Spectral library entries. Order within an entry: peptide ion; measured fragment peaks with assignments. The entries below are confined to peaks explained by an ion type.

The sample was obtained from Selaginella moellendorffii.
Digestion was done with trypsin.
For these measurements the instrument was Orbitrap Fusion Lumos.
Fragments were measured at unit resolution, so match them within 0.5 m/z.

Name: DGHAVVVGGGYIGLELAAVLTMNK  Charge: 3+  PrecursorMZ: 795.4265
> 392.4 : 9.0 [y3]
> 493.3 : 40.0 [y4]
> 606.4 : 19.1 [y5]
> 687.2 : 8.0 [y13^2]
> 713.2 : 29.2 [b15^2]
> 759.5 : 25.1 [y7-17 or y14-18^2]
> 769.6 : 44.9 [b16^2]
> 776.8 : 39.6 [y7]
> 840.7 : 21.0 [b18^2]
> 890.3 : 100.0 [b19^2]
> 946.7 : 55.4 [b20^2]
> 960.7 : 19.1 [y9]
> 1012.7 : 7.8 [b11]
> 1120.0 : 12.6 [b23^2]
Confidence: high

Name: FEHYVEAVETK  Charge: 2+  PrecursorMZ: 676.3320
> 414.4 : 10.0 [b3]
> 538.6 : 100.0 [y9^2]
> 547.4 : 9.9 [y5]
> 549.2 : 9.2 [a4]
> 577.4 : 15.1 [b4]
> 578.6 : 5.7 [b4 isotope]
> 658.3 : 45.6 [b5-18]
> 667.2 : 55.9 [precursor-18^2]
> 775.6 : 28.8 [y7]
> 776.6 : 15.7 [y7 isotope]
> 1104.5 : 8.0 [b9]
Confidence: high

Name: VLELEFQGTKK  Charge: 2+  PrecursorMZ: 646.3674
> 433.5 : 6.3 [y4]
> 540.5 : 32.2 [y9^2]
> 561.5 : 10.7 [y5]
> 584.4 : 6.4 [b5]
> 597.0 : 31.4 [y10^2]
> 637.2 : 100.0 [precursor-18^2]
> 708.5 : 22.2 [y6]
> 709.4 : 9.6 [y6 isotope]
> 731.6 : 8.7 [b6]
> 732.5 : 5.0 [b6 isotope]
> 837.7 : 23.9 [y7]
> 838.7 : 7.8 [y7 isotope]
> 859.7 : 4.9 [b7]
> 950.7 : 35.6 [y8]
> 951.7 : 17.0 [y8 isotope]
> 1061.8 : 9.8 [y9-18]
> 1079.8 : 38.3 [y9]
> 1080.8 : 15.0 [y9 isotope]
Confidence: high

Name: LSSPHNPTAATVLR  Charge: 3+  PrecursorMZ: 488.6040
> 201.1 : 18.5 [b2]
> 387.4 : 9.1 [y3]
> 453.4 : 19.3 [b9^2]
> 482.8 : 29.3 [precursor-18^3]
> 559.5 : 13.9 [y5]
> 588.8 : 11.3 [b12^2 or y11^2]
> 630.5 : 35.8 [y6]
> 631.5 : 14.5 [y6 isotope]
> 632.7 : 100.0 [y12^2]
> 676.2 : 48.9 [y13^2]
Confidence: high